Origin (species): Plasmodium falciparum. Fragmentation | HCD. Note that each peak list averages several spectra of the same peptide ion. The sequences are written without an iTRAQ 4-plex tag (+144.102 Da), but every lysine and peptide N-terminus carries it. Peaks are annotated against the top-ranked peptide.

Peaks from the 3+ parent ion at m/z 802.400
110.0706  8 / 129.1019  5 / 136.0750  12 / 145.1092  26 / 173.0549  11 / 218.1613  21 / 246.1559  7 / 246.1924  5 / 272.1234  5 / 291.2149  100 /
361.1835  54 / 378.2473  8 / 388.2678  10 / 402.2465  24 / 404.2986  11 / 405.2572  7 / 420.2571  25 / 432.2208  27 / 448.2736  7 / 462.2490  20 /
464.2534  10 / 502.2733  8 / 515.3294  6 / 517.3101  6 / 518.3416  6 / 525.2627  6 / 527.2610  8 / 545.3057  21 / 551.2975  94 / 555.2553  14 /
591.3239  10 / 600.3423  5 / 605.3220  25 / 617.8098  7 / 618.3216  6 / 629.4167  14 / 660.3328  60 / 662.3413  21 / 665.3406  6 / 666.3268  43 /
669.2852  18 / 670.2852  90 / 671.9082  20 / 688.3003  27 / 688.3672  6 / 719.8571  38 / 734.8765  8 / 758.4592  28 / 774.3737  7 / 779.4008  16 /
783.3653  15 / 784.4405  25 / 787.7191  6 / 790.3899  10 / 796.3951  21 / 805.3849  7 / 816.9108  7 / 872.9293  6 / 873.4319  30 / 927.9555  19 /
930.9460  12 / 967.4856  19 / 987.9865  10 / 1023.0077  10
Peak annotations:
- 291.2149: y1
- 420.2571: y2
- 551.2975: y3
- 666.3268: y4
- 779.4008: y5
- 967.4856: y7
- 734.8765: y10++
- 873.4319: y12++
- 930.9460: y13++
- 1023.0077: y15++
- 246.1559: b1
- 361.1835: b2
- 432.2208: b3
- 545.3057: b4
- 660.3328: b5
- 774.3737: b6
- 605.3220: b8++
- 662.3413: b9++
- 719.8571: b10++
- 927.9555: b14++
- 402.2465: y2-H2O
- 805.3849: b12-NH3++
- 218.1613: a1
- 517.3101: a4
- 796.3951: p-H2O+++
- 502.2733: internal KND
- 665.3406: internal DNYK
- 136.0750: imm. Y
- 145.1092: intact tag
First choice: TDALDNYKNDSTIDMEK
Estimated confidence: 0.99
Modified residues: only the fixed ones | Elemental formula: C93[13C]9H165N24[15N]3O37S | Theoretical neutral mass: 2404.1793 Da | Bonds covered: 15 of 16 | Organism: Plasmodium falciparum